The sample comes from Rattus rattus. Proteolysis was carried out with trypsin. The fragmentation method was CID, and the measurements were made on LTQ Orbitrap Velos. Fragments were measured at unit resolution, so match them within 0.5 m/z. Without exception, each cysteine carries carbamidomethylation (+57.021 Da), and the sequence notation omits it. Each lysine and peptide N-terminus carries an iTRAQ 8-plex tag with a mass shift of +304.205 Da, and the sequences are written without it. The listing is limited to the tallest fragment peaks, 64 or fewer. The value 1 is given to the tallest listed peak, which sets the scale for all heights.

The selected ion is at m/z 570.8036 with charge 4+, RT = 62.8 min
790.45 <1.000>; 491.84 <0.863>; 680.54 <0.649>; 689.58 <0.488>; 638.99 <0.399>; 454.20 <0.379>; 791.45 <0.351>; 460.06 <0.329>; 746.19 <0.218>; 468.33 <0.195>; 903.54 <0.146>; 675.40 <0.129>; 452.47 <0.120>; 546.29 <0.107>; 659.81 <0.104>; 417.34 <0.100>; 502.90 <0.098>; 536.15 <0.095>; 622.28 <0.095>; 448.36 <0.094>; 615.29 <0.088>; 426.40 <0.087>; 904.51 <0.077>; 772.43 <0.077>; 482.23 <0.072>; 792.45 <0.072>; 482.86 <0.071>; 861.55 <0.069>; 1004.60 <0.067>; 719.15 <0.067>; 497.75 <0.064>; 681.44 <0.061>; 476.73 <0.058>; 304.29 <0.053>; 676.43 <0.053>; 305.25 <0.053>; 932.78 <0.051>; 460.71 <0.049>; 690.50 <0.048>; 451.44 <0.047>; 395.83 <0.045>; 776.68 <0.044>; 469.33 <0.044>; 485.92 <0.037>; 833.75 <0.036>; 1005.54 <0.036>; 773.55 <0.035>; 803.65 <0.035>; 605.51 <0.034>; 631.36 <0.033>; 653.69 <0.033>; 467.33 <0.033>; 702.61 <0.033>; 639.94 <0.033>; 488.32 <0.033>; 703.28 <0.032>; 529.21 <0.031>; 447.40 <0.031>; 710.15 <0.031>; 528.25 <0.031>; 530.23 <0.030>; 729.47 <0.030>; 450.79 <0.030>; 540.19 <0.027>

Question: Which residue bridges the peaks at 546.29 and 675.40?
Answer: The two peaks differ by 129.11; this matches glutamate (E), residue mass 129.04.

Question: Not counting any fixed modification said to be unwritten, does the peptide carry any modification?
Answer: Negative.

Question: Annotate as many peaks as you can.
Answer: y2 = 304.29, y6²⁺ = 395.83, y3 = 417.34, y7²⁺ = 452.47, b1 = 468.33, b1 M+1 = 469.33, y8²⁺ = 502.90, y4 = 546.29, b2 = 615.29, b5²⁺ = 638.99, y5 = 675.40, y5 M+1 = 676.43, b6-H2O²⁺ = 680.54, b6²⁺ = 689.58, y9²⁺ = 719.15, b3 = 729.47, b7²⁺ = 746.19, y6-H2O = 772.43, y6-H2O M+1 = 773.55, y6 = 790.45, y6 M+1 = 791.45, b8²⁺ = 803.65, y7 = 903.54, y7 M+1 = 904.51, y8 = 1004.60, y8 M+1 = 1005.54

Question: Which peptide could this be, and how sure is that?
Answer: YFNDKTIDEELER
P(correct): 0.99
Also possible: n/a

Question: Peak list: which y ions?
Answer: y2, y3, y4, y5, y6, y7, y8 and y9.

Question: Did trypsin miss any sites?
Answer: 1 in total, after K5.

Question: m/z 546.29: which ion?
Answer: m/z 546.29 = y4; the last 4 residues (ELER), charge 1+.

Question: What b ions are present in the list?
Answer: b1, b2, b3, b5, b6, b7 and b8.